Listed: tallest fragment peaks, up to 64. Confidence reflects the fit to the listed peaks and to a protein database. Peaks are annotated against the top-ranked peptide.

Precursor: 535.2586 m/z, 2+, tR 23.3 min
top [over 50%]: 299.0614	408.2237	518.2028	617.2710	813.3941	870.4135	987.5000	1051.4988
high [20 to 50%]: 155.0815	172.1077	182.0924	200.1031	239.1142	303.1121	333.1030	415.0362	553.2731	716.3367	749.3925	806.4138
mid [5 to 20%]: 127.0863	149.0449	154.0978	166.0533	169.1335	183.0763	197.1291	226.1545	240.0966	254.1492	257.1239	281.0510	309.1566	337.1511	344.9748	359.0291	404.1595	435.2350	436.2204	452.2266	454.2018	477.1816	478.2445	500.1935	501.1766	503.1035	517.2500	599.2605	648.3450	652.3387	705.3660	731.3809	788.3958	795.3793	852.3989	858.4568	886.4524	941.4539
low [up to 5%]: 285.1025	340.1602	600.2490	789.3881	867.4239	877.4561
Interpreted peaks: 127.0863 [internal-GP-CO] | 155.0815 [internal-GP] | 166.0533 [y1] | 169.1335 [internal-PV-CO] | 172.1077 [a2] | 182.0924 [b2-H2O] | 183.0763 [b2-NH3] | 197.1291 [internal-PV] | 200.1031 [b2] | 239.1142 [b3-H2O] | 240.0966 [b3-NH3] | 254.1492 [internal-GPV] | 257.1239 [b3] | 285.1025 [y2-H2O] | 303.1121 [y2] | 337.1511 [b4-NH3] | 340.1602 [y3-CH4SO] | 404.1595 [y3] | 435.2350 [b5-H2O] | 436.2204 [b5-NH3] | 452.2266 [internal-VNTH] | 454.2018 [y4-CH4SO] | 500.1935 [y4-H2O] | 501.1766 [y4-NH3] | 518.2028 [y4] | 553.2731 [y5-CH4SO] | 599.2605 [y5-H2O] | 600.2490 [y5-NH3] | 617.2710 [y5] | 648.3450 [b7-H2O] | 652.3387 [y6-CH4SO] | 716.3367 [y6] | 749.3925 [b8-H2O] | 795.3793 [y7-H2O] | 806.4138 [y8-CH4SO] | 813.3941 [y7] | 852.3989 [y8-H2O] | 870.4135 [y8] | 877.4561 [y9-CH4SO] | 886.4524 [b9-H2O] | 941.4539 [y9]
Best match: QAGPVVNTHM[Oxidation] 0.99
PTMs: oxidation on M10 | Chemical formula: C44H72N14O15S | Calculated mass: 1068.5022 Da | Error: +0.4 ppm | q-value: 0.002 | From protein: Splicing factor 3B subunit 4 (SF3B4, Q15427) | Residues: 35-44 | Measured neutral mass: 1068.503 Da | Residues the ladder does not order: none

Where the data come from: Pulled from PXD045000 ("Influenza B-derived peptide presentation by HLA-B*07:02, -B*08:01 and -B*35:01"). Source organism: Homo sapiens. Sample conditions: strain: C1R.B*35:01; material: B-lymphoblastoid cells; genotype: transfected with HLA-B*35:01; treatment: uninfected; extract: HLA class I peptides immunopurified with W6/32 antibody; fraction: pool 1. Undigested sample; no protease applied. What were the spectra measured on? Q Exactive.